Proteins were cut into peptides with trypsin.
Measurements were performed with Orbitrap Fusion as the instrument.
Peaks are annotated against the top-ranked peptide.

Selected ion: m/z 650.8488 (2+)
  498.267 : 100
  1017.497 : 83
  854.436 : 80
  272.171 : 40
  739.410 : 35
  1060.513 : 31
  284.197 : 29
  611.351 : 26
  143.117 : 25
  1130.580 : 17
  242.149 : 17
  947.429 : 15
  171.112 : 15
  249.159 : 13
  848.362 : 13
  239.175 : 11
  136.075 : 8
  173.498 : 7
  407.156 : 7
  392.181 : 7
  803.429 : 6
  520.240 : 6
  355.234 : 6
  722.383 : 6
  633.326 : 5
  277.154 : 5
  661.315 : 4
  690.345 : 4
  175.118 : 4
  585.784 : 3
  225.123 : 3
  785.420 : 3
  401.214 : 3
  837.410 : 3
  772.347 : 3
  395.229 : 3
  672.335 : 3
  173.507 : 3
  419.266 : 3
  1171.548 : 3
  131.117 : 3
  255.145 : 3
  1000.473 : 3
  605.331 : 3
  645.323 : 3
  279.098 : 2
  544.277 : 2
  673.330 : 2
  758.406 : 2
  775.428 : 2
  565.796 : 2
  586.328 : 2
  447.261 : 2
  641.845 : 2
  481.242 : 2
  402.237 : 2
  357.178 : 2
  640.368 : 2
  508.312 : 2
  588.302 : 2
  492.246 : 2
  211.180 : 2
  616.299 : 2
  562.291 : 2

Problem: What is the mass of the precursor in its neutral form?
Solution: Applying (m/z − 1.00728) × 2 yields 1299.683 Da.

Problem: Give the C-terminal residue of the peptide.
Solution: R, that is, arginine.

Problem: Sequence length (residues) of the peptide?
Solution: It contains 11 residues.

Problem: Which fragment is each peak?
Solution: 136.075 (immonium Y); 143.117 (a2); 171.112 (b2); 175.118 (y1); 242.149 (int QL); 249.159 (int LY-CO); 255.145 (y2-NH3); 272.171 (y2); 277.154 (int LY); 279.098 (int YD); 284.197 (b3); 357.178 (int DQL); 392.181 (int LYD); 401.214 (y3); 407.156 (int YDQ); 419.266 (a4); 447.261 (b4); 481.242 (y4-NH3); 498.267 (y4); 520.240 (int LYDQ); 544.277 (b5-H2O); 562.291 (b5); 565.796 (y9^2+); 611.351 (y5); 641.845 (precursor-H2O^2+); 672.335 (b6-H2O); 690.345 (b6); 722.383 (y6-NH3); 739.410 (y6); 785.420 (b7-H2O); 803.429 (b7); 837.410 (y7-NH3); 854.436 (y7); 1000.473 (y8-NH3); 1017.497 (y8); 1130.580 (y9)

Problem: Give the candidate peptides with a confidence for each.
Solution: GLLYDQLPEPR (99%)

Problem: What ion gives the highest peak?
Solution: m/z 498.267 is assigned as y4, that is, the last 4 residues (PEPR), charge 1+.

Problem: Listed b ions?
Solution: b2, b3, b4, b5, b6 and b7.

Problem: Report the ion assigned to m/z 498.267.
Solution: m/z 498.267, ion y4, the last 4 residues (PEPR), charge 1+.

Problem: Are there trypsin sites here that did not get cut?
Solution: Zero.